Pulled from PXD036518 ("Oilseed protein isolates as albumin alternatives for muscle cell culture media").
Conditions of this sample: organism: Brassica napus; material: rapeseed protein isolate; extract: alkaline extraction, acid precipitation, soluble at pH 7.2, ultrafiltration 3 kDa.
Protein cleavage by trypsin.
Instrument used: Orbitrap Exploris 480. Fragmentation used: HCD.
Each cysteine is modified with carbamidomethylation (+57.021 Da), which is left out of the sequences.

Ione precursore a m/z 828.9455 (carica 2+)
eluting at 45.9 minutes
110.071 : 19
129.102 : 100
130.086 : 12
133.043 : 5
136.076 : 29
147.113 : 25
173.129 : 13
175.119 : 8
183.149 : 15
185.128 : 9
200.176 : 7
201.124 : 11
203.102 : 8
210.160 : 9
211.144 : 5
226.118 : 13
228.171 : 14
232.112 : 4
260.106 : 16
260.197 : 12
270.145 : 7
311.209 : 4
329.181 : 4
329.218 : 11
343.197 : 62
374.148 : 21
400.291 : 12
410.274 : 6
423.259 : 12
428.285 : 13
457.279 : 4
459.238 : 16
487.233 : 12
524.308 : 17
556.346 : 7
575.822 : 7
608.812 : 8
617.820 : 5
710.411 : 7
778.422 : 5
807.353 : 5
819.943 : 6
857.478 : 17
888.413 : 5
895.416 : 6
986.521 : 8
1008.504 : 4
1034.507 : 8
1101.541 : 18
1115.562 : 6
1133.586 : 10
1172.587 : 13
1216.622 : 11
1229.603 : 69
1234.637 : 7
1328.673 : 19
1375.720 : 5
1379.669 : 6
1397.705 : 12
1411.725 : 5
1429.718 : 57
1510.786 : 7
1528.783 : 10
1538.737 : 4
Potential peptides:
* KVTVGADEFSVTYIK 50%
* KVTVGADEFSVTYLK 50%
I/L variants: identical fragment masses.
Neutral mass: 1655.876 Da
Peak labels, taking the likeliest candidate:
110.071 : 19 none
129.102 : 100 y1-H2O
130.086 : 12 y1-NH3
133.043 : 5 none
136.076 : 29 imm Y
147.113 : 25 y1
173.129 : 13 internal VT-CO
175.119 : 8 none
183.149 : 15 none
185.128 : 9 none
200.176 : 7 a2
201.124 : 11 internal VT
203.102 : 8 none
210.160 : 9 b2-H2O
211.144 : 5 b2-NH3
226.118 : 13 none
228.171 : 14 b2
232.112 : 4 none
260.106 : 16 none
260.197 : 12 y2
270.145 : 7 none
311.209 : 4 b3-H2O
329.181 : 4 internal TVGA
329.218 : 11 b3
343.197 : 62 none
374.148 : 21 none
400.291 : 12 a4
410.274 : 6 b4-H2O
423.259 : 12 y3
428.285 : 13 b4
457.279 : 4 none
459.238 : 16 none
487.233 : 12 none
524.308 : 17 y4
556.346 : 7 b6
575.822 : 7 none
608.812 : 8 b12-H2O++
617.820 : 5 b12++
710.411 : 7 y6
778.422 : 5 none
807.353 : 5 none
819.943 : 6 parent-H2O++
857.478 : 17 y7
888.413 : 5 none
895.416 : 6 none
986.521 : 8 y8
1008.504 : 4 none
1034.507 : 8 b10
1101.541 : 18 y9
1115.562 : 6 b11-H2O
1133.586 : 10 b11
1172.587 : 13 y10
1216.622 : 11 b12-H2O
1229.603 : 69 y11
1234.637 : 7 b12
1328.673 : 19 y12
1375.720 : 5 none
1379.669 : 6 b13-H2O
1397.705 : 12 b13
1411.725 : 5 y13-H2O
1429.718 : 57 y13
1510.786 : 7 b14
1528.783 : 10 y14
1538.737 : 4 none